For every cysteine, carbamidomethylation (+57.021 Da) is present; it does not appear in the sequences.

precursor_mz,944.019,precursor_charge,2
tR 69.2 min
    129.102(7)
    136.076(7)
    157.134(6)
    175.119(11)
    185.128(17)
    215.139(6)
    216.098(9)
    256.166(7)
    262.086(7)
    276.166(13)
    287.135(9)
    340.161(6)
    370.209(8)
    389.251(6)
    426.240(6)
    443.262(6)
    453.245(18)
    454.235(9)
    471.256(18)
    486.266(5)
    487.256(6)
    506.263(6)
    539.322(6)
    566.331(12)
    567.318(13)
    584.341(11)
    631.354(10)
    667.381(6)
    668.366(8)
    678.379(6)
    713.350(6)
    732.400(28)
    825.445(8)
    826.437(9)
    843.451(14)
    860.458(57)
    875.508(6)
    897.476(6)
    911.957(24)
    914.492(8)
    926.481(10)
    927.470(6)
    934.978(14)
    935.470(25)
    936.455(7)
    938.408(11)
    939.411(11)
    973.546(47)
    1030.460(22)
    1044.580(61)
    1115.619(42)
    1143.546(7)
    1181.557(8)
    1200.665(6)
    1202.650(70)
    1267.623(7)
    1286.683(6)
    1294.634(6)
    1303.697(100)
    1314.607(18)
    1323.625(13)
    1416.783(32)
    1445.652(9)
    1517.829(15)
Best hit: LAANTLTSAAIQTNQITR (99%)
Modified residues: none
Chemical formula: C79H139N25O28
Intensity explained: 70%
Backbone bonds with an ion: 15 of 17
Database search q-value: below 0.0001
Precursor neutral mass: 1886.023 Da
Identified fragments: 1303.697 [y12], 1202.650 [y11], 1044.580 [y9], 860.458 [y7], 973.546 [y8], 1115.619 [y10], 1416.783 [y13], 732.400 [y6], 471.256 [b5], 453.245 [b5-H2O], 185.128 [b2], 1517.829 [y14], 843.451 [b9], 567.318 [b6-NH3], 276.166 [y2], 566.331 [b6-H2O], 175.119 [y1], 584.341 [b6], 631.354 [y5], 287.135 [internal-ANT], 216.098 [internal-NT], 826.437 [b9-NH3], 825.445 [b9-H2O], 370.209 [b4], 668.366 [b7-NH3], 914.492 [b10], 256.166 [b3], 897.476 [b10-NH3], 389.251 [y3], 215.139 [internal-TL], 157.134 [a2], 443.262 [a5], 667.381 [b7-H2O]
Probable co-eluting peptide: GEGSLMGNIGYQTNYER [z=2] - 1030.460 [y8], 1143.546 [y9], 1314.607 [y11], 1445.652 [y12]

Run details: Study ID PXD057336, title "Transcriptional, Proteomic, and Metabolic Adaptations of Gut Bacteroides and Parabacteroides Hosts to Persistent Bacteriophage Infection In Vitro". Proteins were cut into peptides with trypsin. The peptide ions were fragmented by HCD; the mass spectrometer was Orbitrap Exploris 480.